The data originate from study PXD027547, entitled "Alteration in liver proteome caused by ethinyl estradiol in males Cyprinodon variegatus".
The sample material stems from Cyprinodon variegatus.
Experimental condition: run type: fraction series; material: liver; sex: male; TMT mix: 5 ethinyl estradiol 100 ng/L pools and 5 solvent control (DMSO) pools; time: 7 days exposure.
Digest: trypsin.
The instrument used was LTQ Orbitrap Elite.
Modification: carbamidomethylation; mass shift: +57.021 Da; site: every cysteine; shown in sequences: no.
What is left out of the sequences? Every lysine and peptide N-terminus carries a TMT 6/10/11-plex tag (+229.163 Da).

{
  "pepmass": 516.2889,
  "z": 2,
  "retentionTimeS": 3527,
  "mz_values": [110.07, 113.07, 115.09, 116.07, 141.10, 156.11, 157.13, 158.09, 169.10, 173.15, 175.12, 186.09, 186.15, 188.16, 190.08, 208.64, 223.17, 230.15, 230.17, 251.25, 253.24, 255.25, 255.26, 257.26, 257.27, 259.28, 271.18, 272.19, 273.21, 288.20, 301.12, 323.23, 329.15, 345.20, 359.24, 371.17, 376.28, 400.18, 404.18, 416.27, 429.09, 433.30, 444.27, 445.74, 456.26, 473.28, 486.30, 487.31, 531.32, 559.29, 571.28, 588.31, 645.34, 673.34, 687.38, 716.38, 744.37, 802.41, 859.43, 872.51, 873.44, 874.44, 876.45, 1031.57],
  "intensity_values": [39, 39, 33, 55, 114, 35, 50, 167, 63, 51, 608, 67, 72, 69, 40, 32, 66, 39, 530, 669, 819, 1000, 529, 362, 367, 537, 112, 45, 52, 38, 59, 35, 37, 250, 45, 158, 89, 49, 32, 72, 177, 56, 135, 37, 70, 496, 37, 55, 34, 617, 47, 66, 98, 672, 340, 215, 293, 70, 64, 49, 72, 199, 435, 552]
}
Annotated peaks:
175.12  y_1+
288.20  y_2+
359.24  y_3+
473.28  y_4+
588.31  y_5+
687.38  y_6+
345.20  b_1+
444.27  b_2+
559.29  b_3+
673.34  b_4+
744.37  b_5+
158.09  y_1-NH3+
271.18  y_2-NH3+
456.26  y_4-NH3+
571.28  y_5-NH3+
416.27  a_2+
645.34  a_4+
716.38  a_5+
1031.57  p+
301.12  internal DNA
329.15  internal VDN
400.18  internal VDNA
230.17  tag ion
Candidates: {"DVDNAIR": "99%"}
Modified residues: only the fixed ones
Elemental formula: C40[13C]4H75N12[15N]O15
Calculated mass: 1030.5610 Da
Error: +2.2 ppm
Explained intensity: 45%
Bond coverage: 6 of 6
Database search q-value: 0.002
Protein: Talin 1 (A0A3Q2DFV7)
Species: Cyprinodon variegatus